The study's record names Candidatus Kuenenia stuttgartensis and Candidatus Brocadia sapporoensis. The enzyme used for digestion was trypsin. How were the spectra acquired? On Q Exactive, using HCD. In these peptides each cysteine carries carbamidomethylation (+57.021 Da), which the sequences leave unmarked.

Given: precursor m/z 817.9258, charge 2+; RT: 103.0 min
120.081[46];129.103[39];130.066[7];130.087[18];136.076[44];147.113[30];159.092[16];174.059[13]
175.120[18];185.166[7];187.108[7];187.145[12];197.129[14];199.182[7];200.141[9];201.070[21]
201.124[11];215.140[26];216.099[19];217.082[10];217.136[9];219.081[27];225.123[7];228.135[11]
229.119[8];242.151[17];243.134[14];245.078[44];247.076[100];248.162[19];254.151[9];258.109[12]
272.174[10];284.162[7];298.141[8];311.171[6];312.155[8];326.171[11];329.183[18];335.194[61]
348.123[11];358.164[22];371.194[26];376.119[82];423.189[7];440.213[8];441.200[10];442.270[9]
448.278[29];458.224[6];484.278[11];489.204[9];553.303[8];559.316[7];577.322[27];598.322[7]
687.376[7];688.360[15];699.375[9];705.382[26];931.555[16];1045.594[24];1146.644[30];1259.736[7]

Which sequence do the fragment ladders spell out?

For precursor m/z 817.9258 and charge 2+: neutral mass 1633.837 Da.

y-ion series, C-terminus onward, starting at 19.018 (water plus a proton):
y1 147.113: +128.095 = K
y2 248.162: +101.049 = T
y3 335.194: +87.032 = S
y4 448.278: +113.084 = L/I
y5 577.322: +129.044 = E
y6 705.382: +128.060 = Q
y8 931.555: +226.173 = a mass that would fit L/I + L/I
y9 1045.594: +114.039 = N
y10 1146.644: +101.050 = T
y11 1259.736: +113.092 = L/I
Taking the last y ion from MH+ leaves 375.11 = a stretch of undetermined residues

Reading from the N-terminal end, the b series starts at a proton (1.007):
b2 247.076: +246.069 = maybe D + M; order not shown
b3 376.119: +129.043 = E
b4 489.204: +113.085 = L/I

What the steps support is [246.069 Da]ELTN[226.173 Da]QELSTK; they leave the rest open. Leu and Ile weigh the same, so both are written L.

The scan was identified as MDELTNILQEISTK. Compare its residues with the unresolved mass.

246.069 = MD (calculated 246.067)
226.173 = IL (calculated 226.168)
Calculated mass 1633.823 Da; observed 1633.837 Da.

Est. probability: 99%
Interpreted peaks: y(1)-H2O at 129.103 | y(1)-NH3 at 130.087 | y(1) at 147.113 | int(LT-CO) at 187.145 | int(LT-H2O) at 197.129 | int(NI-CO) at 200.141 | int(IS) at 201.124 | int(LT) at 215.140 | int(TN) at 216.099 | int(DE-CO) at 217.082 | a(2) at 219.081 | int(EL-H2O) at 225.123 | int(NI) at 228.135 | int(LQ) at 242.151 | int(EL) at 243.134 | int(DE) at 245.078 | b(2) at 247.076 | y(2) at 248.162 | int(QE) at 258.109 | int(LTN-H2O) at 311.171 | int(LTN) at 329.183 | y(3) at 335.194 | a(3) at 348.123 | int(DEL) at 358.164 | int(LQE) at 371.194 | b(3) at 376.119 | int(LTNI) at 442.270 | y(4) at 448.278 | int(ELTN) at 458.224 | int(ILQE) at 484.278 | b(4) at 489.204 | y(5)-H2O at 559.316 | y(5) at 577.322 | y(6)-H2O at 687.376 | y(6)-NH3 at 688.360 | y(6) at 705.382 | y(8) at 931.555 | y(9) at 1045.594 | y(10) at 1146.644 | y(11) at 1259.736